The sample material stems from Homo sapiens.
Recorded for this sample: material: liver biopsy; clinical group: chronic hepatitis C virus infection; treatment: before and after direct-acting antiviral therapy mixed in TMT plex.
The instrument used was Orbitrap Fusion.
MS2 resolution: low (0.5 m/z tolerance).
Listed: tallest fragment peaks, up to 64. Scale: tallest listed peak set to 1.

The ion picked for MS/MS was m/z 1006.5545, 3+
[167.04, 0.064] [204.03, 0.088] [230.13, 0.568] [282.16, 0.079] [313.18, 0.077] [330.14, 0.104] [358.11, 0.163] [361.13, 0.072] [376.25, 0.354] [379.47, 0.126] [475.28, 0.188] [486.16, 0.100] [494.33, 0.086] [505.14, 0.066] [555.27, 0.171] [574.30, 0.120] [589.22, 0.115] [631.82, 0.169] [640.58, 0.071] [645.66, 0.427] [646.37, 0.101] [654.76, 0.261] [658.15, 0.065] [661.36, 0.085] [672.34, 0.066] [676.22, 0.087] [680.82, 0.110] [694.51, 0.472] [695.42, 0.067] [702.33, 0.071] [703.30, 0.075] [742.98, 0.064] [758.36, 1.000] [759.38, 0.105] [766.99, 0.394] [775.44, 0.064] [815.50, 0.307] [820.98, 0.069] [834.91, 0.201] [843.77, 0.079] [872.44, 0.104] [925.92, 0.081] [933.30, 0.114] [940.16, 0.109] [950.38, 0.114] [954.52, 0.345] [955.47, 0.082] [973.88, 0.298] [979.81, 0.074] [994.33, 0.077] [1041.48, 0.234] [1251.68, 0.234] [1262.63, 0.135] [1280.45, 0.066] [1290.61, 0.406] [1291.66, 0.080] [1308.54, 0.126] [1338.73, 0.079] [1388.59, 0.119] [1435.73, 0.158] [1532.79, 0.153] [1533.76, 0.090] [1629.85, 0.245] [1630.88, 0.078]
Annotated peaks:
m/z 330.14: a1
m/z 358.11: b1
m/z 376.25: y1
m/z 475.28: y2
m/z 486.16: b2
m/z 555.27: b3-H3PO4
m/z 574.30: y3
m/z 645.66: b7-H3PO4 2+
m/z 661.36: y4
m/z 694.51: b8-H3PO4 2+
m/z 702.33: b4-H3PO4
m/z 742.98: b9-H3PO4 2+
m/z 758.36: y5
m/z 759.38: y5 iso1
m/z 766.99: y13 2+
m/z 815.50: y14 2+
m/z 834.91: b11-H3PO4 2+
m/z 933.30: b6-H3PO4
m/z 940.16: b13-H3PO4 2+
m/z 954.52: y7
m/z 955.47: y7 iso1
m/z 973.88: precursor-H3PO4 3+
m/z 979.81: b13-H2O 2+
m/z 994.33: y15 2+
m/z 1041.48: y8
m/z 1251.68: y10
m/z 1290.61: b7-H3PO4
m/z 1291.66: b7-H3PO4 iso1
m/z 1338.73: y11
m/z 1388.59: b7
m/z 1435.73: y12
m/z 1532.79: y13
m/z 1533.76: y13 iso1
m/z 1629.85: y14
m/z 1630.88: y14 iso1
Proposed sequence: (tmt)-QQS(ph)FC(cam)AK(tmt)PPPSPLSPVPSVVK(tmt) (secure, 99%)
Mods: a TMT 6/10/11-plex tag on the N-terminus, phosphorylation on S3, carbamidomethylation on C5, a TMT 6/10/11-plex tag on K7 and a TMT 6/10/11-plex tag on K21
Molecular formula: C126[13C]12H225N29[15N]3O38PS
Mass error: -0.4 ppm
Intensity explained: 69%
Bond coverage: 15 of 20
Source protein: Ras-associated and pleckstrin homology domains-containing protein 1 (RAPH1, Q70E73)
Position in protein: 843-863
Species: Homo sapiens
Residues the ladder does not order: S3-A6, P12-L13, P15-V16